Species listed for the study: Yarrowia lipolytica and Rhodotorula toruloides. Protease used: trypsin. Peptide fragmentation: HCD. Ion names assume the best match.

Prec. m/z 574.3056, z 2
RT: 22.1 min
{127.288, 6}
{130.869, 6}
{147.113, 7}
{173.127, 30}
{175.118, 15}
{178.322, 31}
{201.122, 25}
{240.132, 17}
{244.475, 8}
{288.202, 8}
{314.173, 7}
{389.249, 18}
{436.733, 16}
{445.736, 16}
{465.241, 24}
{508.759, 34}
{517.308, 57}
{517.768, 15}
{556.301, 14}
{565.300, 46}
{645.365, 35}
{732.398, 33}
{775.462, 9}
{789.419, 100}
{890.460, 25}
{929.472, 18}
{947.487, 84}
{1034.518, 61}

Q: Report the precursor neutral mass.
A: Neutral mass: 1146.597 Da; formula: (m/z − 1.00728) × 2.

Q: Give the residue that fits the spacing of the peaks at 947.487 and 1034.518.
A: The observed gap, 87.031, agrees with the residue mass of serine (S), 87.032.

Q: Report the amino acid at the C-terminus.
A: The residue is arginine (R).

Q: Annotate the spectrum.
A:
| m/z | ion |
|---|---|
| 789.419 | y8 |
| 947.487 | y10 |
| 1034.518 | y11 |
| 517.308 | y5 |
| 565.300 | prec-H2O++ |
| 645.365 | y6 |
| 508.759 | y11-H2O++ |
| 732.398 | y7 |
| 173.127 | a2 |
| 890.460 | y9 |
| 201.122 | b2 |
| 465.241 | y10-H2O++ |
| 929.472 | y10-H2O |
| 389.249 | y3 |
| 240.132 | b3-H2O |
| 445.736 | y9++ |
| 436.733 | y9-H2O++ |
| 517.768 | y11++ |
| 175.118 | y1 |
| 288.202 | y2 |

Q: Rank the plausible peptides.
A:
  LSGTGSQGATIR - 99%

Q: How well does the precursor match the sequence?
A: The calculated m/z comes out at 574.3069, for an error of -2.3 ppm.

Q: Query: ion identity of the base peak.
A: m/z 789.419 is y8: the last 8 residues (GSQGATIR), charge 1+.

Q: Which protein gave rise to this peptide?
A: phosphoglucomutase (alpha-D-glucose-1,6-bisphosphate-dependent) (FGENESH: predicted gene_11.240, A0A0K3CLR6, Rhodotorula toruloides), residues 1722 to 1733 (other genes whose proteins hold it: 3).